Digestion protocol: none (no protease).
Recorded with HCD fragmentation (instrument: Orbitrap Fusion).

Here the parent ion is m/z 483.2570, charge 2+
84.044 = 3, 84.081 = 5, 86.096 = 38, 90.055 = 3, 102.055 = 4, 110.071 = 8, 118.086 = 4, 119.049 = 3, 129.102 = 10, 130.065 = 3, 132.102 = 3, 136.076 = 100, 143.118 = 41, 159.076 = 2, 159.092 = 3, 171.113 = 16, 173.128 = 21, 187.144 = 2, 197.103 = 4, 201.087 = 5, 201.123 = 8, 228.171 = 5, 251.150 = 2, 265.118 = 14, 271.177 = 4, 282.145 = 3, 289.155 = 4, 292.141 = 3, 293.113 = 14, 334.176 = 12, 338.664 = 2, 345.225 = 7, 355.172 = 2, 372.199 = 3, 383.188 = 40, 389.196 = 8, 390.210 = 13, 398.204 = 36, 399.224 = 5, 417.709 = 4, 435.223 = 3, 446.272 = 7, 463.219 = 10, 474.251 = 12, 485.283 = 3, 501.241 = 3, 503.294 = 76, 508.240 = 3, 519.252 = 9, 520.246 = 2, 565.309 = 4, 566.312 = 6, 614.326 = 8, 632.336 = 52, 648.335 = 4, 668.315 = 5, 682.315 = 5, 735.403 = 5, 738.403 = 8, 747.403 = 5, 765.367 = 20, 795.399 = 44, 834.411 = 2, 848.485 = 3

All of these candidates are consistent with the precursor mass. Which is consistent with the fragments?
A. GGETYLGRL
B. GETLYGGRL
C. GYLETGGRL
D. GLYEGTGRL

Best fit: D
For the b and y ions, the match counts are 4 for A, 5 for B, 8 for C and 13 for D.

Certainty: almost certain, 99%
Peak identities: 84.044 = E-H2O immonium; 86.096 = L/I immonium; 102.055 = E immonium; 132.102 = y1; 136.076 = Y immonium; 143.118 = a2; 159.076 = int GT; 171.113 = b2; 265.118 = int YE-CO; 271.177 = y2-NH3; 293.113 = int YE; 334.176 = b3; 345.225 = y3; 372.199 = int GTGR; 389.196 = y7-H2O++; 398.204 = y7++; 417.709 = b8++; 435.223 = a4; 446.272 = y4; 463.219 = b4; 474.251 = precursor-H2O++; 485.283 = y5-H2O; 503.294 = y5; 520.246 = b5; 614.326 = y6-H2O; 632.336 = y6; 795.399 = y7; 834.411 = b8